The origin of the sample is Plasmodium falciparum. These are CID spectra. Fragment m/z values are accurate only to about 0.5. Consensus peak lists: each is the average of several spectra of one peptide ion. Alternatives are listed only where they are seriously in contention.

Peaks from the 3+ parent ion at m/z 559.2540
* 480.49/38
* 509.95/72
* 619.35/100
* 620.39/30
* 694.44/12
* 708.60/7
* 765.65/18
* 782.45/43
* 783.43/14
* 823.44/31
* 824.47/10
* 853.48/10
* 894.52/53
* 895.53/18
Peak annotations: y5 (619.35), y6 (782.45), y7 (853.48), b6 (694.44), b7 (823.44), b8 (894.52), b12++ (708.60), b13++ (765.65), b9-H3PO4++ (480.49), y6 13C (783.43), b7 13C (824.47), b8 13C (895.53)
Candidates:
* RLS(+79.97)VSAEAYGDWNK | toss-up
* RLSVS(+79.97)AEAYGDWNK | toss-up
The fragments leave the site open.